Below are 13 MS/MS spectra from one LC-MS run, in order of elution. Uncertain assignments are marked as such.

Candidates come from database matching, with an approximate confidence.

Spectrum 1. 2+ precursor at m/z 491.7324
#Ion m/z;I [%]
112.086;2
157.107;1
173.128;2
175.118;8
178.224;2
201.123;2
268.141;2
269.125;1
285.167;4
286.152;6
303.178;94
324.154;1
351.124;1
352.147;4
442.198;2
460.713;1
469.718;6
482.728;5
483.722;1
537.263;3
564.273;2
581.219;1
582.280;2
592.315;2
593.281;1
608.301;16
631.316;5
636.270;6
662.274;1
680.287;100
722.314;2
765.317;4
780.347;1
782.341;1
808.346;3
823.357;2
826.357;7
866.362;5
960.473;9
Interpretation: VTEGGVDQR plus a sodium ion in place of a proton (+21.982 Da), site not determined
ID confidence: strong
Source protein: Ferredoxin (petF, M9PQZ9); Measured neutral mass: 981.450 Da
Peak assignments: 680.287 b7; 303.178 y2; 175.118 y1; 286.152 y2-NH3; 866.362 y8-NH3; 482.728 parent-H2O^2; 631.316 y6; 285.167 y2-H2O; 352.147 b3; 765.317 y7-NH3; 808.346 b8; 442.198 y8^2; 173.128 a2; 201.123 b2; 112.086 R-NH3 immonium; 662.274 b7-H2O; 780.347 a8; 324.154 a3; 782.341 y7; 157.107 y1-H2O

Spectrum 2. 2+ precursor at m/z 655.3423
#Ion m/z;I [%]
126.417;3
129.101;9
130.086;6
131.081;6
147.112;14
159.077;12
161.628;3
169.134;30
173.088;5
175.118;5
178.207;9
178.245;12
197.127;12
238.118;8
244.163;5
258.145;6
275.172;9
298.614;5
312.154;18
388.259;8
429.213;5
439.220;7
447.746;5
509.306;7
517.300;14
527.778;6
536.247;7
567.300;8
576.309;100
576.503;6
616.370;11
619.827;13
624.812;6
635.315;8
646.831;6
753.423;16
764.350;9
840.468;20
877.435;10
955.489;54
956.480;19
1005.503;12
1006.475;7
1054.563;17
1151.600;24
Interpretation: no peptide assigned
Measured neutral mass: 1308.670 Da

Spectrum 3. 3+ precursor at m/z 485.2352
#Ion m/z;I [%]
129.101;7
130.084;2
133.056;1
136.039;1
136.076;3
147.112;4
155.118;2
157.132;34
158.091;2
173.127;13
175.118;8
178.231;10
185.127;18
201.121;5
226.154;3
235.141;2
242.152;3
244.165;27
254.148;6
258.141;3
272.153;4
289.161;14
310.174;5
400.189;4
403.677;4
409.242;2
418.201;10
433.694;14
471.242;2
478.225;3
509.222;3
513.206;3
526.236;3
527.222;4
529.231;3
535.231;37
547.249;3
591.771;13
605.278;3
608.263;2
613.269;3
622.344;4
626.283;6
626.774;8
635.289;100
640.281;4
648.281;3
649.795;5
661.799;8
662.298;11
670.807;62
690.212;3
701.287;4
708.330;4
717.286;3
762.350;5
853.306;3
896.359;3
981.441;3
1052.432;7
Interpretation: LASIGVENTEENR and a sodium ion in place of a proton (+21.982 Da), position not fixed by the fragments
ID confidence: strong
Measured neutral mass: 1452.684 Da
Peak assignments: 635.289 y11^2; 670.807 y12^2; 535.231 y9^2; 157.132 a2; 244.165 a3; 185.127 b2; 289.161 y2; 173.127 internal SI-CO; 591.771 y10^2; 662.298 y12-NH3^2; 418.201 y3; 661.799 y12-H2O^2; 626.774 y11-NH3^2; 175.118 y1; 1052.432 y9-NH3; 626.283 y11-H2O^2; 254.148 b3-H2O; 762.350 y6; 201.121 internal SI; 400.189 y3-H2O; 529.231 y4-H2O; 547.249 y4; 158.091 y1-NH3

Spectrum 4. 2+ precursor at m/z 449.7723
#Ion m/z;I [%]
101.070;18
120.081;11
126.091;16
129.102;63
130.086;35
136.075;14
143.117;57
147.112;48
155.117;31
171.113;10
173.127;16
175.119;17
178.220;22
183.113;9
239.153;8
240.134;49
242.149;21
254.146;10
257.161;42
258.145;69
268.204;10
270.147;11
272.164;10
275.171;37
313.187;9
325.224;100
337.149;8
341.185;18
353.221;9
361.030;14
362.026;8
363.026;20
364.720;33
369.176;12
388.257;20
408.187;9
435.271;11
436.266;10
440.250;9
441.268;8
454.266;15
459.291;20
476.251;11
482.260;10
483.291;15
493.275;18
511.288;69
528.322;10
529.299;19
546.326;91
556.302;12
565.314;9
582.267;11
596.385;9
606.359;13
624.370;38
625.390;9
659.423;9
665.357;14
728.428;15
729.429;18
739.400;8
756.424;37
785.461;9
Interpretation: GLS(-h2o)LSAIQK
ID confidence: strong
PTMs: dehydration on S3; Cleavages seen: 7 of 8; Measured neutral mass: 897.530 Da
Peak assignments: 325.224 a4; 546.326 y5; 258.145 y2-NH3; 511.288 b6; 129.102 y1-H2O; 143.117 a2; 240.134 b3; 147.112 y1; 257.161 y2-H2O; 624.370 b7; 275.171 y2; 130.086 y1-NH3; 364.720 y7^2; 155.117 internal LS(-h2o)-CO; 242.149 internal IQ; 388.257 y3; 459.291 y4; 529.299 y5-NH3; 101.070 Q immonium; 493.275 b6-H2O; 483.291 a6; 728.428 y7; 606.359 b7-H2O; 270.147 internal S(-h2o)LS; 171.113 b2; 313.187 internal AIQ; 353.221 b4; 183.113 internal LS(-h2o); 440.250 b5

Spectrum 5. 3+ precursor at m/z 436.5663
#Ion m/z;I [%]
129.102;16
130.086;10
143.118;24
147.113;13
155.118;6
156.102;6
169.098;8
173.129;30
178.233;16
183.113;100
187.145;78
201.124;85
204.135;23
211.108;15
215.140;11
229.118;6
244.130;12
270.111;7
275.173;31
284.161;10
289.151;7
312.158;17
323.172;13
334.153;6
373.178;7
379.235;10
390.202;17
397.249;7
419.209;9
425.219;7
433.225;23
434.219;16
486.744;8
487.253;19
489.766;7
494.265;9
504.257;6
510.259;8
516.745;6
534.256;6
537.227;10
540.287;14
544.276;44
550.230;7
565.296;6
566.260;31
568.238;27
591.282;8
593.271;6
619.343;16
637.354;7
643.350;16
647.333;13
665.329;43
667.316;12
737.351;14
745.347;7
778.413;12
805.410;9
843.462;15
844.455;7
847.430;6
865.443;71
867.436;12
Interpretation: unassigned
Measured neutral mass: 1306.677 Da

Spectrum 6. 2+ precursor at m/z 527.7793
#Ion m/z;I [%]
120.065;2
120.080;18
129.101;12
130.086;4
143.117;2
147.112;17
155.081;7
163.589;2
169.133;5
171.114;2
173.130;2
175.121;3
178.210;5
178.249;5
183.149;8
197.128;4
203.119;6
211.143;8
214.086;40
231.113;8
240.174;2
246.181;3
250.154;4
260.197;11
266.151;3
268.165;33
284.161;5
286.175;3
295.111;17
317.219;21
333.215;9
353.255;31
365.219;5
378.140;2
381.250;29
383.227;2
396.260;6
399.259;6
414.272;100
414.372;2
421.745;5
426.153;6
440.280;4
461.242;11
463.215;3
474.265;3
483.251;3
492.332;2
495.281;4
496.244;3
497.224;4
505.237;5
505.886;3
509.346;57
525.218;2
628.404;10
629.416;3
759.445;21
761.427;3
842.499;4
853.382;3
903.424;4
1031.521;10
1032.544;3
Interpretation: FM(ox)MVPVSVK as its M+1 isotope
ID confidence: very strong
PTMs: oxidation on M2; Cleavages seen: 6 of 8; Source protein: Uncharacterized protein (I4F81_003281, A0ACC3BS65); Measured neutral mass: 1053.544 Da (M+1 peak)
Peak assignments: 414.272 y4-H2O; 268.165 internal VSV-H2O; 759.445 y7; 120.080 F immonium; 147.112 y1; 295.111 b2; 129.101 y1-H2O; 628.404 y6; 333.215 y3; 231.113 b2-CH4SO; 426.153 b3; 284.161 internal PVS; 130.086 y1-NH3; 495.281 parent-CH4SO^2; 497.224 a4; 286.175 internal VSV; 246.181 y2; 266.151 internal PVS-H2O; 383.227 internal VPVS; 525.218 b4

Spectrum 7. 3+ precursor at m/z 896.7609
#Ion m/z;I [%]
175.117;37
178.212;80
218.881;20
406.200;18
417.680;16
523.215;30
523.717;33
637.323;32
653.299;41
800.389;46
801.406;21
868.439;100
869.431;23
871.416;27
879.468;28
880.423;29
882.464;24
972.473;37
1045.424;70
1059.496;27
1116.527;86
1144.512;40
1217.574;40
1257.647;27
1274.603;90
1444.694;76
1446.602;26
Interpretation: SVDDHVTSGM(ox)VVGLGTGSTAYYAVER as its M+1 isotope
ID confidence: very strong
PTMs: oxidation on M10; Cleavages seen: 13 of 25; Source protein: Uncharacterized protein (I4F81_008456, A0ACC3C727); Measured neutral mass: 2687.261 Da (M+1 peak)
Peak assignments: 1274.603 y12; 1116.527 y10; 1444.694 y14; 1045.424 b10; 800.389 y6; 653.299 b6; 1144.512 b11; 1217.574 y11; 175.117 y1; 972.473 y8; 523.717 b10^2 isotope; 637.323 y5; 523.215 b10^2; 1059.496 y9; 871.416 y7

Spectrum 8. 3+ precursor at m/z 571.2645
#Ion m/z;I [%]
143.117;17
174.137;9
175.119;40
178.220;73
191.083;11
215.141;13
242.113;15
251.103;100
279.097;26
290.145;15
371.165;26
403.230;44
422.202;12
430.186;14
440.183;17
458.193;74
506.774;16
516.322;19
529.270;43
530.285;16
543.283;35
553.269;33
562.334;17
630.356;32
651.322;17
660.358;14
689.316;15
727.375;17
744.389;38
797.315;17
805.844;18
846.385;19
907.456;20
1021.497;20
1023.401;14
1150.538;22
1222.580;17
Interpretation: DYNPAENYNNLLDR as its M+1 isotope
ID confidence: very strong
PTMs: none; Cleavages seen: 10 of 13; Measured neutral mass: 1710.772 Da (M+1 peak)
Peak assignments: 251.103 a2; 403.230 y3; 175.119 y1; 744.389 y6; 630.356 y5; 279.097 b2; 1150.538 y9; 907.456 y7; 1021.497 y8; 516.322 y4; 727.375 y6-NH3; 651.322 y11-NH3^2; 290.145 y2

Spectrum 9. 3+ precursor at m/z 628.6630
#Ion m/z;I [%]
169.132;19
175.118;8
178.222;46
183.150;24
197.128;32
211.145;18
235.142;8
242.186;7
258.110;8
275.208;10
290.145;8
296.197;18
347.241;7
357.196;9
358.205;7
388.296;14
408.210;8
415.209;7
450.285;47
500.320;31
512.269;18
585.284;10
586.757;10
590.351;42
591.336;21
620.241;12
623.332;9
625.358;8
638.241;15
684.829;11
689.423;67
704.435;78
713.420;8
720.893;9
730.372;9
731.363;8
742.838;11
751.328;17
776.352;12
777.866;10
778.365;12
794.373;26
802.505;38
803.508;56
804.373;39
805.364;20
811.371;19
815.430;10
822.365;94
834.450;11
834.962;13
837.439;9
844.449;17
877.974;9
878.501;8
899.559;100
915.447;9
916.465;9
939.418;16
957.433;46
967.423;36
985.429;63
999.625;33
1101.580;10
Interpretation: ESGGLGDLAYPLVSDLKK plus a sodium ion in place of a proton (+21.982 Da), site not determined
ID confidence: strong
Source protein: Putative peroxiredoxin ycf42 (ORF199, M9PQP2); Measured neutral mass: 1882.967 Da
Peak assignments: 899.559 y8; 822.365 b9; 689.423 y6; 985.429 b10; 450.285 y8^2; 957.433 a10; 590.351 y5; 802.505 y7; 967.423 b10-H2O; 794.373 a9; 183.150 internal PL-CO; 211.145 internal PL; 751.328 b8; 638.241 b7; 388.296 y3; 834.450 y16^2; 275.208 y2; 720.893 y13^2; 877.974 y17^2; 625.358 internal PLVSDL; 242.186 internal LK

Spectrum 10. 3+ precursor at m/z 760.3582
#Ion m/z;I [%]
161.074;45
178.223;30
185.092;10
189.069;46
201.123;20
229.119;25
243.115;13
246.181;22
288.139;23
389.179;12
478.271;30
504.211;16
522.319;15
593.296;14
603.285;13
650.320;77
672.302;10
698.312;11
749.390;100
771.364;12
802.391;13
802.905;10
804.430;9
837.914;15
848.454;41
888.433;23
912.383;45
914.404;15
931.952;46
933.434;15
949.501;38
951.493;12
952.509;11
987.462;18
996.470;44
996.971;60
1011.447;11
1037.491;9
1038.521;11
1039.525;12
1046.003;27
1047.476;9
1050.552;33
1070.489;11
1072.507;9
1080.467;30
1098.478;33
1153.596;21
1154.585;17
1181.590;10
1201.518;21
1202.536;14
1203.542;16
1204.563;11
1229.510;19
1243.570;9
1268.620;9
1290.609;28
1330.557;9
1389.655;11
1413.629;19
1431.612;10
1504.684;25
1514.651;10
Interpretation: GMVESTAVDVSMTTVVGDTMVK and a sodium ion in place of a proton (+21.982 Da), position not fixed by the fragments
ID confidence: strong
Source protein: Uncharacterized protein (I4F81_009581, A0ACC3CAQ7); Measured neutral mass: 2278.053 Da
Peak assignments: 749.390 y7; 650.320 y6; 996.971 y19^2 isotope; 931.952 y18^2; 189.069 b2; 161.074 a2; 912.383 b9; 996.470 y19^2; 848.454 y8; 949.501 y9; 1098.478 b11; 1050.552 y10; 1080.467 b11-H2O; 478.271 y4; 1046.003 y20^2; 1504.684 y14; 229.119 internal VE; 288.139 b3; 888.433 y17^2; 246.181 y2; 1201.518 a12; 201.123 internal TV; 1229.510 b12; 987.462 y19-H2O^2; 504.211 b5; 837.914 y16^2; 593.296 y5; 802.391 y15^2; 1070.489 a11; 1011.447 b10; 1431.612 b14; 1181.590 y11; 1330.557 b13; 1037.491 y20-NH3^2; 1268.620 y12

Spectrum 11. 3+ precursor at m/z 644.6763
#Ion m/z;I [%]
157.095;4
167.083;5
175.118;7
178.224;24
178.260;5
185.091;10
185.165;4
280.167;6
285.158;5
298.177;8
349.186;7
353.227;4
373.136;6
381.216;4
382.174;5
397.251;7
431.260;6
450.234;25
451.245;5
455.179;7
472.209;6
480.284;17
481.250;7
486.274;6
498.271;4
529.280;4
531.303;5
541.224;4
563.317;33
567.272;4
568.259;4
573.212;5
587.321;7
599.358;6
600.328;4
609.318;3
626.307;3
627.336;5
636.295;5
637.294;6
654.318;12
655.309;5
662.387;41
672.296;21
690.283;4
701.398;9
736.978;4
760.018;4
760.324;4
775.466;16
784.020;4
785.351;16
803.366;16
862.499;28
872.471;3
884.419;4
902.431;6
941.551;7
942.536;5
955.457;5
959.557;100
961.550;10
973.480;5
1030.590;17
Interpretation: unidentified
Measured neutral mass: 1931.007 Da

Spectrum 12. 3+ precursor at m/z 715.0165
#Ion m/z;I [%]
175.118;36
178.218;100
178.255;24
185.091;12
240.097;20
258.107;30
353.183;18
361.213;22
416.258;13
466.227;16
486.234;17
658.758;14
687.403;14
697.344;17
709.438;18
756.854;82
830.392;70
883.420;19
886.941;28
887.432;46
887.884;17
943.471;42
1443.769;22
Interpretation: EQLIFPEIDYDNIDQIR, carrying a sodium ion in place of a proton (+21.982 Da) at an undetermined site
ID confidence: weak
Measured neutral mass: 2142.028 Da
Peak assignments: 756.854 y12^2; 830.392 y13^2; 943.471 y15^2; 175.118 y1; 258.107 b2; 886.941 y14^2; 240.097 b2-H2O; 353.183 b3-H2O; 416.258 y3

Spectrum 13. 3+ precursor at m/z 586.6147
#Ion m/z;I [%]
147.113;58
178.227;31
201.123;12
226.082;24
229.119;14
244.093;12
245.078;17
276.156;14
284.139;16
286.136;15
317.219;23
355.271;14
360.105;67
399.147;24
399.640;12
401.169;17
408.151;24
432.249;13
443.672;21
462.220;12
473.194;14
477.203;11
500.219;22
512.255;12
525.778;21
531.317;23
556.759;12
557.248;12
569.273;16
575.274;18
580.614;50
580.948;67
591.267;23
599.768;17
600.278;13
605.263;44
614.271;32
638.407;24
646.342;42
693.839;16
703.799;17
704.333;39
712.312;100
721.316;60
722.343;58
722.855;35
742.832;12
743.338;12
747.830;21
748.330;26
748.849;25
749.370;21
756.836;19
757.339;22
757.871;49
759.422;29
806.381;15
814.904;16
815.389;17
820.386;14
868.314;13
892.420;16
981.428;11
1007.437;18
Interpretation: ENAGYIEALLDVDAVK, carrying a calcium ion in place of two protons (+37.947 Da) at an undetermined site
ID confidence: strong
Measured neutral mass: 1756.822 Da
Peak assignments: 580.948 parent-NH3^3; 722.343 y13^2; 147.113 y1; 580.614 parent-H2O^3; 757.871 y14^2; 646.342 y6; 759.422 y7; 226.082 b2-H2O; 317.219 y3; 531.317 y5; 749.370 y14-NH3^2; 401.169 internal DVDA; 814.904 y15^2; 693.839 y12^2; 806.381 y15-NH3^2; 432.249 y4; 868.314 b8-H2O; 244.093 b2

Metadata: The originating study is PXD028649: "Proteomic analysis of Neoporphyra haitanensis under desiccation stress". The sample originates from Pyropia haitanensis. The sample: material: thalli; treatment: desiccation to 5% relative water content. Peptides were generated by digestion with trypsin. The mass spectrometer used was Orbitrap Fusion Lumos, with HCD as the fragmentation method.